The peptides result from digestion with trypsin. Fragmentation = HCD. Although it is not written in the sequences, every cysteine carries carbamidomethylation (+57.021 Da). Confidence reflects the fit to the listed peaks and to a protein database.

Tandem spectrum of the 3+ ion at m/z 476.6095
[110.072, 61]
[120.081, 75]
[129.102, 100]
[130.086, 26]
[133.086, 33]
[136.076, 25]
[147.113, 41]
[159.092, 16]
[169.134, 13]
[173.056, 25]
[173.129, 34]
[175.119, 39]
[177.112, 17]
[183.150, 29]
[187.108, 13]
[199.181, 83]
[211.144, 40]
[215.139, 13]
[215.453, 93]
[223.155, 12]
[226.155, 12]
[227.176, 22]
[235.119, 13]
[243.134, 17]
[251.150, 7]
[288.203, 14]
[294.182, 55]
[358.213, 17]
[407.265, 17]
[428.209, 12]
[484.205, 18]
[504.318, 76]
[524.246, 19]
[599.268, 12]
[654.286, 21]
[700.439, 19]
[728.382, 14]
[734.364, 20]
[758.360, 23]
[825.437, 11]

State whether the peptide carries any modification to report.
No, none.

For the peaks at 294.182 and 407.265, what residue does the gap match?
Difference 113.083, in line with leucine or isoleucine (L/I) (residue mass 113.084).

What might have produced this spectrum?
LLEEKDPVPLFK
Confidence in the match: 99%
Also possible: none in contention

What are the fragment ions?
y1 147.113
y2 294.182
y3 407.265
y4 504.318
y6 700.439
b2 227.176
b6 728.382
b7 825.437
y1-H2O 129.102
y1-NH3 130.086
a2 199.181
internal-PLF 358.213
F immonium 120.081

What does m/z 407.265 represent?
m/z 407.265 is assigned as y3, that is, the last 3 residues (LFK), charge 1+.

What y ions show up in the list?
y1, y2, y3, y4 and y6.